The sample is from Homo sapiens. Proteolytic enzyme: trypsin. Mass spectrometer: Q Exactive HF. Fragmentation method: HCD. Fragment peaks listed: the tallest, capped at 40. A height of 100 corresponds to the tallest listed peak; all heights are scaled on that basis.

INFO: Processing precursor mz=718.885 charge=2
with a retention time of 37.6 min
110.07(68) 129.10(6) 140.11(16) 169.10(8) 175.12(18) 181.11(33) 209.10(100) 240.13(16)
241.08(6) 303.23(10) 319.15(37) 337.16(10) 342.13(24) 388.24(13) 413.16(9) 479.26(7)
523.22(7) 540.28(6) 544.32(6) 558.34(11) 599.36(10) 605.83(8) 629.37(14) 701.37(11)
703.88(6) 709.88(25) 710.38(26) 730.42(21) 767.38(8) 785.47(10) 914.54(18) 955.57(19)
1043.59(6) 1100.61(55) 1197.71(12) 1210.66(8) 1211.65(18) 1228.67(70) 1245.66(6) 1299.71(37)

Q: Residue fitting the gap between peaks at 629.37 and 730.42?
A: Difference 101.05, in line with threonine (T) (residue mass 101.05).

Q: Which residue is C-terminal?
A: Arginine, R.

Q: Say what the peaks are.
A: 110.07 immonium H | 175.12 y1 | 181.11 a2 | 209.10 b2 | 319.15 b3-18 | 337.16 b3 | 523.22 b5 | 558.34 y5 | 605.83 y11-18^2+ | 629.37 y6 | 709.88 prec-18^2+ | 710.38 prec-17^2+ | 730.42 y7 | 914.54 y8 | 1043.59 y9 | 1100.61 y10 | 1210.66 y11-18 | 1211.65 y11-17 | 1228.67 y11 | 1299.71 y12

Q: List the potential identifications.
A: HAQGEK[+56.0262]TAGINVR
Posterior probability: 90%

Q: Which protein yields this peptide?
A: T-complex protein 1 subunit delta (CCT4, P50991), residues 484 to 496.

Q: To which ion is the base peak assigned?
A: At m/z 209.10: b2, corresponding to the first 2 residues (HA), charge 1+.

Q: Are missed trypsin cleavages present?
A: No, none.

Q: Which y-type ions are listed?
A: y1, y5, y6, y7, y8, y9, y10, y11 and y12.